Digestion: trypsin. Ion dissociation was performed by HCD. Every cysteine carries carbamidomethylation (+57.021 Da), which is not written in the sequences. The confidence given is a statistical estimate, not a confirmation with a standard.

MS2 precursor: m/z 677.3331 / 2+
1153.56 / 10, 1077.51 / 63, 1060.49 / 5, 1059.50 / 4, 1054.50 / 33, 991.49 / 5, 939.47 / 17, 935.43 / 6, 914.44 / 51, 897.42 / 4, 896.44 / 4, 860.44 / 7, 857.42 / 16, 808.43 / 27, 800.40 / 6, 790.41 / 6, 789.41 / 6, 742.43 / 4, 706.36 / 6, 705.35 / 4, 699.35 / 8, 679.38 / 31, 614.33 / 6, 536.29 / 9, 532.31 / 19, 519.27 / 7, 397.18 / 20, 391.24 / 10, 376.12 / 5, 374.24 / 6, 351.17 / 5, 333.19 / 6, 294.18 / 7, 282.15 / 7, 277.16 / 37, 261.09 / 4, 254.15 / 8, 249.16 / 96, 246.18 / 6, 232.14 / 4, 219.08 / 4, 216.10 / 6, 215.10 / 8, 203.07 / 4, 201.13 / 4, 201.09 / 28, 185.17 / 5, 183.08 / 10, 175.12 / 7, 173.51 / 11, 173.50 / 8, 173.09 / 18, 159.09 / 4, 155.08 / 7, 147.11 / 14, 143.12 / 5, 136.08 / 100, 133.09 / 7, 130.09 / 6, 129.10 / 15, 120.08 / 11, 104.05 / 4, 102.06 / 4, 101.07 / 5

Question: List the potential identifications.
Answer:
#1 EAVDMEFGTGAVK [0.90]

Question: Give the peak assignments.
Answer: 102.06 (a1); 104.05 (immonium M); 120.08 (immonium F); 129.10 (y1-H2O); 130.09 (y1-NH3); 147.11 (y1); 173.09 (a2); 183.08 (b2-H2O); 201.09 (b2); 216.10 (internal GTG); 246.18 (y2); 282.15 (b3-H2O); 374.24 (y4); 376.12 (internal DME); 397.18 (b4-H2O); 532.31 (y6); 679.38 (y7); 790.41 (y8-H2O); 808.43 (y8); 939.47 (y9); 1054.50 (y10); 1153.56 (y11)

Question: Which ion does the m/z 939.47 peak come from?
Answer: m/z 939.47 is y9: the last 9 residues (MEFGTGAVK), charge 1+.

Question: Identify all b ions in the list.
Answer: b2.

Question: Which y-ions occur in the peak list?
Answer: y1, y2, y4, y6, y7, y8, y9, y10 and y11.